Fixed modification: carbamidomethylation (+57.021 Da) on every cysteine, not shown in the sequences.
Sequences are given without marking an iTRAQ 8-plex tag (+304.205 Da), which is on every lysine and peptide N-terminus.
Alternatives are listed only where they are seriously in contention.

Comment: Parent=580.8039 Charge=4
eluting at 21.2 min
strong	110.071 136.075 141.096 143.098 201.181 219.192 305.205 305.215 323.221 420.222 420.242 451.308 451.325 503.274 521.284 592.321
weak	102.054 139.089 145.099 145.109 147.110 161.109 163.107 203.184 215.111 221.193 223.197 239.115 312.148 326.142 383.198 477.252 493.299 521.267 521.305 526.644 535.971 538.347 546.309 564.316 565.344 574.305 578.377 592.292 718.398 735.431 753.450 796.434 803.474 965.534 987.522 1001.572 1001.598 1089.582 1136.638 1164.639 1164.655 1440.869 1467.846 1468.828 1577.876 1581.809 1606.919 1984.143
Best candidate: N[Deamidated]TAFGAEVTHSFSTNK - 70%
Measured neutral mass: 2319.186 Da
Peak labels:
Imm-E 102.054
Imm-H 110.071
internal THS 326.142
b1 420.242
y1 451.325
a2 493.299
b2-H2O 503.274
b2 521.284
a3 564.316
b3-H2O 574.305
b3 592.321
y4-H2O 735.431
y4 753.450
y6 987.522
y12 1581.809

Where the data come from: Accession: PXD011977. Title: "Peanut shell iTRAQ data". The sample was sourced from Arachis hypogaea. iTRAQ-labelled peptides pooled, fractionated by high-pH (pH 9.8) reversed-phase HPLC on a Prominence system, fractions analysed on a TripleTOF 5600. Sample details: run type: fraction series; material: shell; extract: high-pH reversed-phase peptide fraction; itraq channels: mixed treatment conditions. The proteins underwent trypsin digestion. Data acquired on TripleTOF 5600.